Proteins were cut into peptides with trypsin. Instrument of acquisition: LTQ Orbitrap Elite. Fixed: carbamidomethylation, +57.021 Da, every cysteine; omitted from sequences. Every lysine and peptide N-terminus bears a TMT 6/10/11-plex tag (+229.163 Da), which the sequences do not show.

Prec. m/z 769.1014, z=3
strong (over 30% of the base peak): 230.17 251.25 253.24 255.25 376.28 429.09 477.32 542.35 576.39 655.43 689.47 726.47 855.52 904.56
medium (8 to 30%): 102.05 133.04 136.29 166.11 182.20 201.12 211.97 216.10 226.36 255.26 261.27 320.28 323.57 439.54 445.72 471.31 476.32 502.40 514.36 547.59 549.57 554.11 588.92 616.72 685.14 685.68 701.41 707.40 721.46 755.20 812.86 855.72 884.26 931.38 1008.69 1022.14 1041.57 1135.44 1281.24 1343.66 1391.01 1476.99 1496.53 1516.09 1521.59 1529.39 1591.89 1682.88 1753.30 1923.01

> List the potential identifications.
LAGALAEEGCSLSQIVTK
Assignment confidence: firm, 99%

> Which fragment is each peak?
imm(E) at 102.05 | imm(C(cam)) at 133.04 | int. SL at 201.12 | int. SQ at 216.10 | whole tag at 230.17 | y1 at 376.28 | b3 at 471.31 | y2 at 477.32 | a4 at 514.36 | b4 at 542.35 | y3 at 576.39 | b5 at 655.43 | y4 at 689.47 | b6 at 726.47 | b7 at 855.52 | y6 at 904.56 | b9 at 1041.57

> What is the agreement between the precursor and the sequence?
Since the calculated m/z is 769.0994, the error works out to +2.6 ppm.

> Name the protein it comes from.
Triokinase/FMN cyclase (A0A3Q2CTX9), residues 93 to 110.

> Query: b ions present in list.
b3, b4, b5, b6, b7 and b9.